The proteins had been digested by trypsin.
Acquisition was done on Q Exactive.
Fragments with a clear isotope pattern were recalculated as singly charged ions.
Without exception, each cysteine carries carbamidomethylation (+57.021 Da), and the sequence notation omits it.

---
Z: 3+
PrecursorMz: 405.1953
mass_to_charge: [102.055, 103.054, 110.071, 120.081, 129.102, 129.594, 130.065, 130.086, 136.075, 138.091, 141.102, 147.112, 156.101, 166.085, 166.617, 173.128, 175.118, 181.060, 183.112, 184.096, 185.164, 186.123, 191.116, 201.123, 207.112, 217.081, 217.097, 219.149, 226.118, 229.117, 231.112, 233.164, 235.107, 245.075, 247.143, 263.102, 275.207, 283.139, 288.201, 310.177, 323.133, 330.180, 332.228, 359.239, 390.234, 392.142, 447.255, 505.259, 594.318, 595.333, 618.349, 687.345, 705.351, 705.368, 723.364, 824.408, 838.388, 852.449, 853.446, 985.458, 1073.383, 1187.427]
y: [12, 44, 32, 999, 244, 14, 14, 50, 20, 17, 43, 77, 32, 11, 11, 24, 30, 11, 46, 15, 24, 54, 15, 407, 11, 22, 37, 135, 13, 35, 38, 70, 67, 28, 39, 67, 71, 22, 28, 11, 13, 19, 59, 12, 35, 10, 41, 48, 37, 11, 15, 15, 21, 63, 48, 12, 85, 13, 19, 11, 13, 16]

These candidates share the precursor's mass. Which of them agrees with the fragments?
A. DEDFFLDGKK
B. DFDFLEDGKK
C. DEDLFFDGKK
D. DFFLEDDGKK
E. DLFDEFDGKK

E fits best. Matched b and y ions per candidate: 6 for A, 6 for B, 7 for C, 6 for D and 10 for E.

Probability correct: 0.99
Interpreted peaks: y1 = 147.112, y2 = 275.207, y3 = 332.228, y3++ = 166.617, y4 = 447.255, y5 = 594.318, y6 = 723.364, y7 = 838.388, y8 = 985.458, b2 = 229.117, y1-H2O = 129.102, y1-NH3 = 130.086, y2-NH3++ = 129.594, y6-H2O = 705.351, a2 = 201.123, internal-GK = 186.123, internal-DE-CO = 217.081, internal-FD-CO = 235.107, internal-DE = 245.075, internal-FD = 263.102, internal-FDE = 392.142, imm(E) = 102.055, imm(F) = 120.081